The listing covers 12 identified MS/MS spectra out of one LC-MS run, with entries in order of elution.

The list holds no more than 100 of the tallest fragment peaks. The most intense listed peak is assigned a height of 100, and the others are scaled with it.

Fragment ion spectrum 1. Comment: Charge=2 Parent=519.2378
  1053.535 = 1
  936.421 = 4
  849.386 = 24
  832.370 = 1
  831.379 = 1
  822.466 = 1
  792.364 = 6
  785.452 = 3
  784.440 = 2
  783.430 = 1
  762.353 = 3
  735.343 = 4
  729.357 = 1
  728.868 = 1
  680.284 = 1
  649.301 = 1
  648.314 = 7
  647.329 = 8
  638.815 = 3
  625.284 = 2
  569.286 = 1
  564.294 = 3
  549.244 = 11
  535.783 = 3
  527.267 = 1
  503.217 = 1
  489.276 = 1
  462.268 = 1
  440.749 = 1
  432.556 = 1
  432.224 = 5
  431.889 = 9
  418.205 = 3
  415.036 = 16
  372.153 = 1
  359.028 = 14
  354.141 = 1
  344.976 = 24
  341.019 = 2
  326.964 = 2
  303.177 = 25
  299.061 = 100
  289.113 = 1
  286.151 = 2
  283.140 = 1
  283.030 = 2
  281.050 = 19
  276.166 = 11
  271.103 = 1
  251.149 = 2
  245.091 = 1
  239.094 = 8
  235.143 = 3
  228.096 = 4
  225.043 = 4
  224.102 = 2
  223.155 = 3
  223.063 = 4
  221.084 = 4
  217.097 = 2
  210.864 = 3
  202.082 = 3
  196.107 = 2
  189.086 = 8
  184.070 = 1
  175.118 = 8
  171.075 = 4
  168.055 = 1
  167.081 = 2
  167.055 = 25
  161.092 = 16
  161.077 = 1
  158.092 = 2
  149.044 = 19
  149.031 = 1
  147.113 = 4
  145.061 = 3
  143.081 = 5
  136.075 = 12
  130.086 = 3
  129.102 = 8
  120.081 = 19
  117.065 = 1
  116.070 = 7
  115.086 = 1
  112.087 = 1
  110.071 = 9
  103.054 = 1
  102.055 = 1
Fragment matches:
* 175.12 = y1
* 303.18 = y2
* 418.21 = y3
* 549.24 = y4
* 648.31 = y5
* 735.34 = y6
* 792.36 = y7
* 849.39 = y8
* 936.42 = y9
* 189.09 = b2
* 158.09 = y1-NH3
* 286.15 = y2-NH3
* 831.38 = y8-H2O
* 171.08 = b2-H2O
* 228.10 = b3-H2O
* 372.15 = b5-H2O
* 161.09 = a2
* 184.07 = SGG-H2O internal
* 202.08 = SGG internal
* 289.11 = SGGS internal
* 112.09 = imm. R-NH3
Candidate peptides:
- TSGGSVMDQR [secure]

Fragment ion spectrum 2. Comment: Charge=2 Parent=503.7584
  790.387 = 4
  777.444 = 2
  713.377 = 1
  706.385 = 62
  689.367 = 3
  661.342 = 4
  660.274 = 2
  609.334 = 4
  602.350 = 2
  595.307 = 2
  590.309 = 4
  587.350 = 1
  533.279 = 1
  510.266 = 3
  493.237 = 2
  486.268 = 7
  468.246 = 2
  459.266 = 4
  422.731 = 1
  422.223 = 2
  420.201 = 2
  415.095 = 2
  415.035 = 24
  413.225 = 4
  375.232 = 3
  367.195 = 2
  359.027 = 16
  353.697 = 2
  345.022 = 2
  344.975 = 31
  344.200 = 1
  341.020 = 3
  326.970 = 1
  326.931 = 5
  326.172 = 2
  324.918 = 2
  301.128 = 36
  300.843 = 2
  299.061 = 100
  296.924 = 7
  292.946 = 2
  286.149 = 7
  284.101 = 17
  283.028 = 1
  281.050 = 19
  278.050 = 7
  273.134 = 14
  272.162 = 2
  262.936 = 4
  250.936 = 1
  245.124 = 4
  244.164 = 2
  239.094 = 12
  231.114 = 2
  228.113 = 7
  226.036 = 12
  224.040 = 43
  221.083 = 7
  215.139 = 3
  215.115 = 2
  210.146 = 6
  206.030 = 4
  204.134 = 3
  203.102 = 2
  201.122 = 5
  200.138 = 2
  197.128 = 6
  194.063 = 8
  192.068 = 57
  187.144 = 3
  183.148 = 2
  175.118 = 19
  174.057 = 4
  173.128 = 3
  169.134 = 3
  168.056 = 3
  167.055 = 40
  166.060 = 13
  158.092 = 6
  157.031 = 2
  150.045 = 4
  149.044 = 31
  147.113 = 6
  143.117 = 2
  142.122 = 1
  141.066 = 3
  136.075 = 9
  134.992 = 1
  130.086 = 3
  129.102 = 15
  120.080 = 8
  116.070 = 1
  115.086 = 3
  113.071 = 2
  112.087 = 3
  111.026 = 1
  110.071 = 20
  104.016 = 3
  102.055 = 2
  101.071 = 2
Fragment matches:
* 175.12 = y1
* 510.27 = y4
* 609.33 = y5
* 706.39 = y6
* 353.70 = y6++
* 422.22 = y7++
* 301.13 = b2
* 158.09 = y1-NH3
* 493.24 = y4-NH3
* 689.37 = y6-NH3
* 413.23 = y7-H2O++
* 273.13 = a2
* 110.07 = imm. H
* 112.09 = imm. R-NH3
* 120.08 = imm. F
* 136.08 = imm. Y
Candidate peptides:
- YHPVFSTR [secure]

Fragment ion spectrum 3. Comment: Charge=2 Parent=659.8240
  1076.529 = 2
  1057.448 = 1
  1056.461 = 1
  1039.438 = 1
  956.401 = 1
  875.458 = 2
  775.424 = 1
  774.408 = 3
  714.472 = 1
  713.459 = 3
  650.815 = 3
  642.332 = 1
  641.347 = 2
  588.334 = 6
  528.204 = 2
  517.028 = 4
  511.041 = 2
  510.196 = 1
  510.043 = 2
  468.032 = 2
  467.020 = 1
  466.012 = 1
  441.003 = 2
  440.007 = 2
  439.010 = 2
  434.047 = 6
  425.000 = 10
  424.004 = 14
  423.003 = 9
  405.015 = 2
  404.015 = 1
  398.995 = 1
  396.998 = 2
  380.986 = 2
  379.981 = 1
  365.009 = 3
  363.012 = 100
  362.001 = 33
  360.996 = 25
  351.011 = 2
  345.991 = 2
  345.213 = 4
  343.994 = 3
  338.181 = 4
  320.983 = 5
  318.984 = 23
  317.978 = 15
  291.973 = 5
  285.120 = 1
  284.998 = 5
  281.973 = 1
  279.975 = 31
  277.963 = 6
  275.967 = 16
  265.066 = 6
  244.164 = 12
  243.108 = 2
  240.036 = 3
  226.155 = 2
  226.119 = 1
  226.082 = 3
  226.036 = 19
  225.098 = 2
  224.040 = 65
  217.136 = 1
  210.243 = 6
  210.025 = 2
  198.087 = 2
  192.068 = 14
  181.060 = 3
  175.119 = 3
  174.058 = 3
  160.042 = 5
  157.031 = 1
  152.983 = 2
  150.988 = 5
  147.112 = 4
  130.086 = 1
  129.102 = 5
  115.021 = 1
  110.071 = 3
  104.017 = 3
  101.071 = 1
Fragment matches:
* 147.11 = y1
* 244.16 = y2
* 345.21 = y3
* 588.33 = y6
* 774.41 = y7
* 875.46 = y8
* 1076.53 = y10
* 243.11 = b2
* 129.10 = y1-H2O
* 130.09 = y1-NH3
* 226.16 = y2-H2O
* 225.10 = b2-H2O
* 226.08 = b2-NH3
* 528.20 = b5-NH3
* 1057.45 = b10-H2O
* 101.07 = a1
* 650.82 = prec-H2O++
Candidate peptides:
- QNSNTWGSVTPK [probable]

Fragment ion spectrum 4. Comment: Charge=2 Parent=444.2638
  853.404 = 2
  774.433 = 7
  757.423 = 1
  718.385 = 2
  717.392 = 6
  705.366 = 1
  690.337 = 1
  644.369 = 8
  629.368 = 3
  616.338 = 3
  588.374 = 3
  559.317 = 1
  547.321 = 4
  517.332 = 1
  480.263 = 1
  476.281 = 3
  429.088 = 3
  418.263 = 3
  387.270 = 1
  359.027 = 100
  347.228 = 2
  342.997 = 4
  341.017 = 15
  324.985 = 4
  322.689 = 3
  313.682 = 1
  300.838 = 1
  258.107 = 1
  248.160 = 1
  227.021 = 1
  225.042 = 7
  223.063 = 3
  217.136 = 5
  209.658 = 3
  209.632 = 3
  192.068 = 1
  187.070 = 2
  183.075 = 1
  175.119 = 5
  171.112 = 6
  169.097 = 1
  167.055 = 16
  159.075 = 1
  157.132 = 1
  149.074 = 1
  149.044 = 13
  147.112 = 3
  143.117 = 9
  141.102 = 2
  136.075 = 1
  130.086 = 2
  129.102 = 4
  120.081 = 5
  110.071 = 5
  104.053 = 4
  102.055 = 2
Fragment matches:
* 147.11 = y1
* 347.23 = y3
* 418.26 = y4
* 517.33 = y5
* 588.37 = y6
* 774.43 = y8
* 171.11 = b2
* 129.10 = y1-H2O
* 130.09 = y1-NH3
* 143.12 = a2
* 102.06 = imm. E
Candidate peptides:
- LGEAVASLK [probable]

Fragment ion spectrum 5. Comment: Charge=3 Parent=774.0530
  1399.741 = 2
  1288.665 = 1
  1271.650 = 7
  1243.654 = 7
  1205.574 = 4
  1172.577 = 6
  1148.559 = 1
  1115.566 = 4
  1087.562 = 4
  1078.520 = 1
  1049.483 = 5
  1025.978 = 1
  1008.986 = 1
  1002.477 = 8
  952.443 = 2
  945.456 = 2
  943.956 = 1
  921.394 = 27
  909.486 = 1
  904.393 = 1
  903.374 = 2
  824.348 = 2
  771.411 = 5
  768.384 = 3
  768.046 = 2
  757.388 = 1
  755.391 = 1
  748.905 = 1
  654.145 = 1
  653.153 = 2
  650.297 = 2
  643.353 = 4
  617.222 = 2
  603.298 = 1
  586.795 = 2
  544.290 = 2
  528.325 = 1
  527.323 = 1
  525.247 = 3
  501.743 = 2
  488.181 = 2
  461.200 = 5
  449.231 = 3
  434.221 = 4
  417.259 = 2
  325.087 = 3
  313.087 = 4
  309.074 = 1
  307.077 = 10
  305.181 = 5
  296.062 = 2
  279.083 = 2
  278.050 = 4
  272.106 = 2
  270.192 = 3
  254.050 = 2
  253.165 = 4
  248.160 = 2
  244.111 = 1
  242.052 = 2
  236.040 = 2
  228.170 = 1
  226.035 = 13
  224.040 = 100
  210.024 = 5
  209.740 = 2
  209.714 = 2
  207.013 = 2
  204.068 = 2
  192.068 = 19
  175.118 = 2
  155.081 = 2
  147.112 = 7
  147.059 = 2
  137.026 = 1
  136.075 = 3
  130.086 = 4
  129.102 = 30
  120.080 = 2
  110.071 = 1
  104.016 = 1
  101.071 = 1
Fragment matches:
* 147.11 = y1
* 248.16 = y2
* 305.18 = y3
* 434.22 = y4
* 650.30 = y6
* 824.35 = y7
* 921.39 = y8
* 461.20 = y8++
* 1049.48 = y9
* 525.25 = y9++
* 1148.56 = y10
* 1205.57 = y11
* 603.30 = y11++
* 952.44 = y17++
* 1025.98 = y18++
* 270.19 = b2
* 417.26 = b3
* 643.35 = b5
* 771.41 = b6
* 945.46 = b7
* 1002.48 = b8
* 501.74 = b8++
* 1115.57 = b9
* 1172.58 = b10
* 586.80 = b10++
* 1271.65 = b11
* 1399.74 = b12
* 748.91 = b13++
* 943.96 = b16++
* 129.10 = y1-H2O
* 130.09 = y1-NH3
* 253.17 = b2-NH3
* 1078.52 = b19-H2O++
* 1087.56 = a9
* 1243.65 = a11
* 768.05 = prec-H2O+++
* 488.18 = PC[+71.0371]SE internal
* 617.22 = PC[+71.0371]SEE internal
* 101.07 = imm. Q
* 120.08 = imm. F
* 768.38 = prec-H2O+++ M+1
Candidate peptides:
- IRFPEQC[+71.0371]GIGVKPC[+71.0371]SEEGTK [probable]

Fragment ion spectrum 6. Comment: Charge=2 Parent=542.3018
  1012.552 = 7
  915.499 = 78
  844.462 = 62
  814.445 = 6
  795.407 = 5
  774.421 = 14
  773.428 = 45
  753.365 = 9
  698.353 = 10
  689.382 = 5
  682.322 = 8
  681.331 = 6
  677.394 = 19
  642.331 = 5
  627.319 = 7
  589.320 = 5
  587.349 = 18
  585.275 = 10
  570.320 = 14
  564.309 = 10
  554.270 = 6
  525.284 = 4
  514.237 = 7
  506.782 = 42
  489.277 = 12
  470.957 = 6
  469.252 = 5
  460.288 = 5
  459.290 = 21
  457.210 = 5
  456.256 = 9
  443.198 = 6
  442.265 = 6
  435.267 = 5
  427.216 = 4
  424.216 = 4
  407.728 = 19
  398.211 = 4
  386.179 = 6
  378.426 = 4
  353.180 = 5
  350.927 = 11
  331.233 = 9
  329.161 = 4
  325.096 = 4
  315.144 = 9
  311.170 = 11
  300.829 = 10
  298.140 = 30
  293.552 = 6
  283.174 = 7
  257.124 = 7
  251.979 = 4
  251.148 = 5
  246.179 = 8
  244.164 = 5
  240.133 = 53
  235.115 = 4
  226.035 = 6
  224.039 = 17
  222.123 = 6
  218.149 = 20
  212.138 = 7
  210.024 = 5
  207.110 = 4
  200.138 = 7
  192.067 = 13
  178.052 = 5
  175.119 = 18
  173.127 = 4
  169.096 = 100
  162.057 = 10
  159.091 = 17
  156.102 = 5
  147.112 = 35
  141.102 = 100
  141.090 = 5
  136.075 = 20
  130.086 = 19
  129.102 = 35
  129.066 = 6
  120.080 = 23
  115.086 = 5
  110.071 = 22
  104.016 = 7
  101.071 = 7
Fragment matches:
* 147.11 = y1
* 218.15 = y2
* 331.23 = y3
* 459.29 = y4
* 587.35 = y5
* 773.43 = y6
* 844.46 = y7
* 915.50 = y8
* 1012.55 = y9
* 506.78 = y9++
* 169.10 = b2
* 240.13 = b3
* 311.17 = b4
* 753.37 = b7
* 129.10 = y1-H2O
* 130.09 = y1-NH3
* 200.14 = y2-H2O
* 442.27 = y4-NH3
* 570.32 = y5-NH3
* 222.12 = b3-H2O
* 141.10 = a2
* 212.14 = a3
* 283.17 = a4
* 257.12 = QQ internal
* 315.14 = WQ internal
* 329.16 = AAW internal
* 386.18 = AWQ internal
* 443.20 = WQQ internal
* 514.24 = AWQQ internal
* 554.27 = PAAWQ internal
* 101.07 = imm. Q
* 159.09 = imm. W
Candidate peptides:
- APAAWQQLAK [secure]

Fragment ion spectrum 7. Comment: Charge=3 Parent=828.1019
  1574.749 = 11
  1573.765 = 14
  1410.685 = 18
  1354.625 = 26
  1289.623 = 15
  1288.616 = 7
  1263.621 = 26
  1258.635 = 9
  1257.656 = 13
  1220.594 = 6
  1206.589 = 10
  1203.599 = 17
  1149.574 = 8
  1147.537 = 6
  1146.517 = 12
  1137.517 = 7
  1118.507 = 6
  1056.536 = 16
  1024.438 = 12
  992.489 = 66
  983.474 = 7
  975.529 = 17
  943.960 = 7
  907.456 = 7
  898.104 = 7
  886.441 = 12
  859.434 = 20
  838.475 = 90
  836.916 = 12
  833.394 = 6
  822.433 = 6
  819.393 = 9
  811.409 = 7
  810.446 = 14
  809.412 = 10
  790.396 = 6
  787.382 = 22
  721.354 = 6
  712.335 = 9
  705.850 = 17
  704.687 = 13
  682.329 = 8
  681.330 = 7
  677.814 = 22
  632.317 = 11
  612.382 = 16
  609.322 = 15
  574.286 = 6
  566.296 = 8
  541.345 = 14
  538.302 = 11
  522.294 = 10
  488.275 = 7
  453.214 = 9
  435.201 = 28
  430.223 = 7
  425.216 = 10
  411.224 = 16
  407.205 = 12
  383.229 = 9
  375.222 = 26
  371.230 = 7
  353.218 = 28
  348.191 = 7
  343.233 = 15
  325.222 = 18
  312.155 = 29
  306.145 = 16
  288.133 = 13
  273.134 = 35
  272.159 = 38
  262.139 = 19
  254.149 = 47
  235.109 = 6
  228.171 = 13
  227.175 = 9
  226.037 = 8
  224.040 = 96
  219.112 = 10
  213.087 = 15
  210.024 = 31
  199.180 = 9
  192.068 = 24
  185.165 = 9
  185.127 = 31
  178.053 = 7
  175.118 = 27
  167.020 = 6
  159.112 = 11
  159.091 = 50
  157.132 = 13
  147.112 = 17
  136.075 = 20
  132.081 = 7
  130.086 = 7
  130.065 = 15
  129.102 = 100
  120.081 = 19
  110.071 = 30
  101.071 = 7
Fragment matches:
* 175.12 = y1
* 541.35 = y5
* 612.38 = y6
* 838.48 = y8
* 975.53 = y9
* 488.28 = y9++
* 1149.57 = y10
* 1206.59 = y11
* 1263.62 = y12
* 632.32 = y12++
* 1410.69 = y13
* 705.85 = y13++
* 1573.77 = y14
* 787.38 = y14++
* 836.92 = y15++
* 886.44 = y16++
* 943.96 = y17++
* 992.49 = y18++
* 1056.54 = y19++
* 185.13 = b2
* 272.16 = b3
* 371.23 = b4
* 411.22 = y8-NH3++
* 566.30 = y10-H2O++
* 983.47 = y18-H2O++
* 254.15 = b3-H2O
* 353.22 = b4-H2O
* 157.13 = a2
* 343.23 = a4
* 822.43 = prec-NH3+++
* 312.16 = PDV internal
* 325.22 = VKP internal
* 435.20 = HPEA internal
* 574.29 = PDVVY internal
* 721.35 = PDVVYF internal
* 110.07 = imm. H
* 120.08 = imm. F
* 136.08 = imm. Y
Candidate peptides:
- IASVKPDVVYFGGC[+71.0371]HPEAGPLVR [probable]

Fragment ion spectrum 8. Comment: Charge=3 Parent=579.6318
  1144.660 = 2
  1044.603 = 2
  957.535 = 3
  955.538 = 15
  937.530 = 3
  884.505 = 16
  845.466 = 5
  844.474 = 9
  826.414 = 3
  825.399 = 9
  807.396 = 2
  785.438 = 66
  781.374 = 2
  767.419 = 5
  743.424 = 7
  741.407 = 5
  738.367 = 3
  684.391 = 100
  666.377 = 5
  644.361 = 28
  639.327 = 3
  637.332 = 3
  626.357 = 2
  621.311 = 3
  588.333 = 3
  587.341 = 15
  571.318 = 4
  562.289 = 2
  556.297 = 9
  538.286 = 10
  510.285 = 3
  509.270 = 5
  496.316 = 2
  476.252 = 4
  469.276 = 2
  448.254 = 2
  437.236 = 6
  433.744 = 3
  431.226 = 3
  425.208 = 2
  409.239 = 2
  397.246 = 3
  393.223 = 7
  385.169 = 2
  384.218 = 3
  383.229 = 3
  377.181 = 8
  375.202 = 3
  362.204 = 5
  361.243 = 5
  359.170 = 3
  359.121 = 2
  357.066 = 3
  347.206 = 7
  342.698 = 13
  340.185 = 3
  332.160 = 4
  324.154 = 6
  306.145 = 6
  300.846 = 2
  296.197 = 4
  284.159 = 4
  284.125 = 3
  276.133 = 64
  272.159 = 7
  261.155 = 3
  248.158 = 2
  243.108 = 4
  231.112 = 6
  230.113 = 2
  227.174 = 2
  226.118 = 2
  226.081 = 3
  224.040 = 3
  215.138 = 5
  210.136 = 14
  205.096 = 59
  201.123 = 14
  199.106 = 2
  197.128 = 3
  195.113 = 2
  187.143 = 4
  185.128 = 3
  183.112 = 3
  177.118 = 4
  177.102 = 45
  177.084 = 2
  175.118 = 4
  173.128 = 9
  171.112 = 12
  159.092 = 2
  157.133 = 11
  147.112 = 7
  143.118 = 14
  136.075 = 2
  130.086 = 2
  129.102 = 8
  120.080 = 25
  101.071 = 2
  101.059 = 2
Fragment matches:
* 147.11 = y1
* 261.16 = y2
* 362.20 = y3
* 509.27 = y4
* 637.33 = y5
* 738.37 = y6
* 825.40 = y7
* 185.13 = b2
* 129.10 = y1-H2O
* 130.09 = y1-NH3
* 807.40 = y7-H2O
* 781.37 = b8-H2O
* 157.13 = a2
* 101.07 = imm. Q
* 120.08 = imm. F
Candidate peptides:
- ALNQEAATLSTQFTNK [probable]
Likely also present: GFAVTPPELTK [z=2] - b2 205.10, y2 248.16, b3 276.13, y3 361.24, b4 375.20, b5 476.25, y5 587.34, y6 684.39, y7 785.44, y8 884.51, y9 955.54

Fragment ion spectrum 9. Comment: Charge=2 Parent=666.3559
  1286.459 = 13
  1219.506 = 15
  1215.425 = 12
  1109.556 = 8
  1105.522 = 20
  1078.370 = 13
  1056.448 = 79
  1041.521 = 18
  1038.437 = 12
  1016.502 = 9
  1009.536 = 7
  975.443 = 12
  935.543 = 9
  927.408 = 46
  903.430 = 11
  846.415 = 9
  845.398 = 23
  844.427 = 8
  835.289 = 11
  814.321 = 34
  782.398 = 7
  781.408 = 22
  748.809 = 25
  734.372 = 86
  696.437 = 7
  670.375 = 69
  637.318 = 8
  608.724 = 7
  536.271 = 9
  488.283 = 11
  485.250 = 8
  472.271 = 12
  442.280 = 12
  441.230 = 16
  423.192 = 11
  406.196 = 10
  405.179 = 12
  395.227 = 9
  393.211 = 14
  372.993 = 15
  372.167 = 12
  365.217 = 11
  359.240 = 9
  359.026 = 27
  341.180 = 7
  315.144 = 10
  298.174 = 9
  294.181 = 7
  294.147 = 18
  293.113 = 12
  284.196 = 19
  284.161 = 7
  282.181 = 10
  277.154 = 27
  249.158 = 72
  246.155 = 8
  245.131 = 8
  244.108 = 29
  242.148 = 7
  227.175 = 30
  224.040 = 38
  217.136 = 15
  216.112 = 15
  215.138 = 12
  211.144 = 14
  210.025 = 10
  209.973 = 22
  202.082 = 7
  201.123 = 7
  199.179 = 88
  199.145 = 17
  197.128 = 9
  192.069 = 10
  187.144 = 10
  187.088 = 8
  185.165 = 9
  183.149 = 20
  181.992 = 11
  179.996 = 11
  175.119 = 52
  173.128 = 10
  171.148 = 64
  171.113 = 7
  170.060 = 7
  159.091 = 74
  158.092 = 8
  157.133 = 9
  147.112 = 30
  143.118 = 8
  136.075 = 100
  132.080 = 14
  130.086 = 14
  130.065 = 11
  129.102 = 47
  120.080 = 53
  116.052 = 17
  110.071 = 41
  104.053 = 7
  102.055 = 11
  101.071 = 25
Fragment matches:
* 147.11 = y1
* 294.15 = y2
* 423.19 = y3
* 536.27 = y4
* 637.32 = y5
* 734.37 = y6
* 1105.52 = y9
* 227.18 = b2
* 284.20 = b3
* 129.10 = y1-H2O
* 130.09 = y1-NH3
* 405.18 = y3-H2O
* 472.27 = y4-CH4SO
* 670.38 = y6-CH4SO
* 844.43 = y7-H2O
* 845.40 = y7-NH3
* 199.18 = a2
* 372.17 = GWQ internal
* 441.23 = PTIE internal
* 485.25 = LGWQ internal
* 101.07 = imm. Q
* 102.06 = imm. E
* 104.05 = imm. M
* 159.09 = imm. W
Candidate peptides:
- LLGWQPTIEM(ox)K [secure]

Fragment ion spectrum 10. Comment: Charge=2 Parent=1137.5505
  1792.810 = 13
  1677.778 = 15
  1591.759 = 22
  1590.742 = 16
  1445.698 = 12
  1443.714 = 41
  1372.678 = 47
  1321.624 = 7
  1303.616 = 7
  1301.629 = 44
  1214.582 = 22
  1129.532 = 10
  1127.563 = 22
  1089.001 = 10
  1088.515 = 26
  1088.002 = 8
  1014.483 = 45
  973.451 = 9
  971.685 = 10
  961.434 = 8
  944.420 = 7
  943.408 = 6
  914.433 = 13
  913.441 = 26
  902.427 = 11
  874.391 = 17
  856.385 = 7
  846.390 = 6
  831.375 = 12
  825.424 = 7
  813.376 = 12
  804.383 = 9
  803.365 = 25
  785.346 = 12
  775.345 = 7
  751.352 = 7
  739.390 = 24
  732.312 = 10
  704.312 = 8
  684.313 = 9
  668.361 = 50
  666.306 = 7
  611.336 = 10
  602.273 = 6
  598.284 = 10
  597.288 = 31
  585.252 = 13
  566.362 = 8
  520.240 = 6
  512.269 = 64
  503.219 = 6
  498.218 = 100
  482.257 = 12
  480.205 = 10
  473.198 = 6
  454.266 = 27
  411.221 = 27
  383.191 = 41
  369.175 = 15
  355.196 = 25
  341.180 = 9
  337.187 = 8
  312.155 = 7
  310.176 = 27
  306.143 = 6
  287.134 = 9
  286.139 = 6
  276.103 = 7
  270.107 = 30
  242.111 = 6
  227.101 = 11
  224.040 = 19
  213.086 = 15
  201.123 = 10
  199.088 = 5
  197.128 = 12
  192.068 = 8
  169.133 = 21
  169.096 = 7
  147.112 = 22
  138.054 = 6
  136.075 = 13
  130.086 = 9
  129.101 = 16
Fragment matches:
* 147.11 = y1
* 310.18 = y2
* 411.22 = y3
* 512.27 = y4
* 611.34 = y5
* 668.36 = y6
* 739.39 = y7
* 913.44 = y8
* 1014.48 = y9
* 1127.56 = y10
* 1214.58 = y11
* 1301.63 = y12
* 1372.68 = y13
* 1443.71 = y14
* 1590.74 = y15
* 1677.78 = y16
* 1792.81 = y17
* 1088.00 = y21++
* 197.13 = b2
* 312.16 = b3
* 369.18 = b4
* 482.26 = b5
* 597.29 = b6
* 684.31 = b7
* 831.38 = b8
* 902.43 = b9
* 973.45 = b10
* 129.10 = y1-H2O
* 130.09 = y1-NH3
* 666.31 = b7-H2O
* 813.38 = b8-H2O
* 1129.53 = b12-H2O
* 169.13 = a2
* 341.18 = a4
* 454.27 = a5
* 201.12 = SI internal
* 213.09 = PD internal
* 270.11 = PDG internal
* 286.14 = DGL internal
* 306.14 = SFA internal
* 383.19 = PDGL internal
* 498.22 = PDGLD internal
* 585.25 = PDGLDS internal
* 136.08 = imm. Y
Candidate peptides:
- VPDGLDSFAASSITC[+71.0371]AGVTTYK [probable]

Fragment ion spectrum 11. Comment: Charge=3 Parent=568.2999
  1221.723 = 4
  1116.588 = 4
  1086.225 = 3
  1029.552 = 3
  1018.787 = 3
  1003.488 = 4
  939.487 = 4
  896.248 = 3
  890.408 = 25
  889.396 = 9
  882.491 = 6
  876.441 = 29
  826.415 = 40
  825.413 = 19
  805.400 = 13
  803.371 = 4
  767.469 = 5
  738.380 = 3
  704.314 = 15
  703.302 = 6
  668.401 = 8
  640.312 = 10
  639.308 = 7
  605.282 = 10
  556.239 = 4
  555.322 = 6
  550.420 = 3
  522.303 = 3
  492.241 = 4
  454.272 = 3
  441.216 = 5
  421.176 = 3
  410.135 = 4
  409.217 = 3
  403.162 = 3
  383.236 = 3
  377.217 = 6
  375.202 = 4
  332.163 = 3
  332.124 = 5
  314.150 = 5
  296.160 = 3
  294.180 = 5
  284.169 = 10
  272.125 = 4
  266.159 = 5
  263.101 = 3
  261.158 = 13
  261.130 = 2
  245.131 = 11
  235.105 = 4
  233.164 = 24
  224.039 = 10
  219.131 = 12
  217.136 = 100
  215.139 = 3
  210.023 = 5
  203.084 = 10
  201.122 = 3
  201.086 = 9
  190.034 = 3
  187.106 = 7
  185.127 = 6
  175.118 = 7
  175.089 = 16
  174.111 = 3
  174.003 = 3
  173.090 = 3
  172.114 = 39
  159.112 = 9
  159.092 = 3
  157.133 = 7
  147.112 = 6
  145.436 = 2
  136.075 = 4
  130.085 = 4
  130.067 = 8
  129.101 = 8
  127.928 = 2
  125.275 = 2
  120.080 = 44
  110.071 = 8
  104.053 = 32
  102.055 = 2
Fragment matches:
* 147.11 = y1
* 284.17 = y2
* 383.24 = y3
* 454.27 = y4
* 555.32 = y5
* 668.40 = y6
* 767.47 = y7
* 882.49 = y8
* 1029.55 = y9
* 1116.59 = y10
* 203.08 = b2
* 332.12 = b3
* 403.16 = b4
* 129.10 = y1-H2O
* 130.09 = y1-NH3
* 266.16 = y2-H2O
* 219.13 = y4-NH3++
* 803.37 = b8-H2O
* 175.09 = a2
* 409.22 = TAVH internal
* 102.06 = imm. E
* 104.05 = imm. M
* 110.07 = imm. H
* 120.08 = imm. F
Candidate peptides:
- MAEALASFDVLTAVHK [secure]

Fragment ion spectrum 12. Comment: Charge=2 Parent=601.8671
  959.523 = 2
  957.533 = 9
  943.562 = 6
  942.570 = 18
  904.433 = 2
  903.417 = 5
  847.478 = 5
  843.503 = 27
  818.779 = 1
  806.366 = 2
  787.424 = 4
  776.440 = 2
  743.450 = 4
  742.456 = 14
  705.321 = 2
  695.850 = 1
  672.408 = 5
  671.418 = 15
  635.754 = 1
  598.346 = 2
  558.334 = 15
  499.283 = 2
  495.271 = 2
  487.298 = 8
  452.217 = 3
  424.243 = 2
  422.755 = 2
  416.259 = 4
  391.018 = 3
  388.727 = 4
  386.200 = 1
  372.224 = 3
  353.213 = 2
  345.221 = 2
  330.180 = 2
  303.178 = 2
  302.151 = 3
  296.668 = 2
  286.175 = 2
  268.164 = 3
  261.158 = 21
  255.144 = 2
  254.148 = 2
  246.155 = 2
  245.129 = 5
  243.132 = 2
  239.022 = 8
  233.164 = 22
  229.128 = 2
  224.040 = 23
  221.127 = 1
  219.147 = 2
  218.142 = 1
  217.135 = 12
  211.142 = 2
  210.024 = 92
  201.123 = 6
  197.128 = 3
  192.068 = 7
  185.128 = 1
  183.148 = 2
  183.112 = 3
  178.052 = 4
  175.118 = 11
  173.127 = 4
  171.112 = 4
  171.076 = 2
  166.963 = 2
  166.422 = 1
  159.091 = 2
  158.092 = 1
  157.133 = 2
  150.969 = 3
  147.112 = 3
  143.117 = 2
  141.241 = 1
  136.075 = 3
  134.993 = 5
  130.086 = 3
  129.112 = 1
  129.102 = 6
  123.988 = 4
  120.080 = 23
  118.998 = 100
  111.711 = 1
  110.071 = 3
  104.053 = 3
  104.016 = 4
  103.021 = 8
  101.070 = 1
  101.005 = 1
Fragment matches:
* 175.12 = y1
* 246.16 = y2
* 345.22 = y3
* 416.26 = y4
* 487.30 = y5
* 558.33 = y6
* 671.42 = y7
* 742.46 = y8
* 843.50 = y9
* 942.57 = y10
* 261.16 = b2
* 158.09 = y1-NH3
* 229.13 = y2-NH3
* 233.16 = a2
* 268.16 = TAL-H2O internal
* 286.18 = TAL internal
* 120.08 = imm. F
* 129.11 = imm. R
Candidate peptides:
- LFVTALAAAVAR [secure]

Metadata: Proteins were subjected to digestion with trypsin. Recorded on Q Exactive HF.